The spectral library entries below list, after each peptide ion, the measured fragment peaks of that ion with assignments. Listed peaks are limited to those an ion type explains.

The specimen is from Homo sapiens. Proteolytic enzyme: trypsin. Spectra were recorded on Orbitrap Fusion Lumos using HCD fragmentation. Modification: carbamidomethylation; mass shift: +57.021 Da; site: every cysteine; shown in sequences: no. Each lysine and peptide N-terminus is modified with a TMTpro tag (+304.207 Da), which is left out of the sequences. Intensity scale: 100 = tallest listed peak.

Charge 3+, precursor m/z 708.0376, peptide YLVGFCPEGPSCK
{120.081, 47} "Imm-F"
{155.082, 6} "internal-GP"
{157.097, 6} "internal-VG"
{185.092, 6} "internal-PS"
{199.108, 18} "internal-PE-CO"
{227.103, 29} "internal-PE"
{242.114, 7} "internal-GPS"
{284.124, 27} "internal-PEG"
{305.215, 16} "whole tag"
{306.179, 7} "y2++"
{387.133, 12} "internal-CPE"
{398.222, 35} "y4++"
{417.727, 5} "y5-H2O++"
{426.732, 27} "y5++"
{440.283, 10} "a1"
{451.321, 62} "y1"
{468.278, 47} "b1"
{530.775, 6} "y7-H2O++"
{539.780, 35} "y7++"
{553.367, 8} "a2"
{581.362, 69} "b2"
{611.351, 47} "y2"
{619.795, 5} "y8++"
{652.436, 7} "a3"
{680.431, 67} "b3"
{698.383, 43} "y3"
{737.452, 100} "b4"
{795.436, 48} "y4"
{852.457, 57} "y5"
{856.525, 29} "a5"
{884.520, 62} "b5"
{963.488, 6} "y6-H2O"
{981.500, 7} "y6"
{1016.556, 21} "a6"
{1044.550, 40} "b6"
{1060.541, 4} "y7-H2O"
{1078.551, 36} "y7"
{1270.646, 6} "b8"
{1271.647, 7} "b8 13C"
Conf.: high

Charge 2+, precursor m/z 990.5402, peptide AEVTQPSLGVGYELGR
{175.119, 34} "y1"
{305.214, 36} "whole tag"
{345.224, 26} "y3"
{348.258, 22} "a1"
{376.252, 100} "b1"
{505.295, 76} "b2"
{604.364, 41} "b3"
{694.353, 17} "y6"
{705.412, 24} "b4"
{833.470, 52} "b5"
{850.445, 19} "y8"
{1147.610, 44} "y11"
{1376.721, 19} "y13"
Conf.: high

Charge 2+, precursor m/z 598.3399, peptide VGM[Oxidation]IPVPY
{136.076, 1} "Imm-Y"
{169.134, 16} "internal-PV-CO"
{182.081, 2} "y1"
{197.128, 2} "internal-PV"
{279.134, 100} "y2"
{305.214, 4} "whole tag"
{376.288, 3} "a1"
{404.284, 11} "b1"
{461.305, 8} "b2"
{544.342, 8} "b3-CH4SO"
{608.340, 39} "b3"
{657.426, 16} "b4-CH4SO"
{693.429, 11} "a4"
{721.424, 48} "b4"
{754.479, 3} "b5-CH4SO"
{790.482, 5} "a5"
{818.476, 5} "b5"
{853.546, 10} "b6-CH4SO"
{889.550, 9} "a6"
{917.545, 16} "b6"
Conf.: high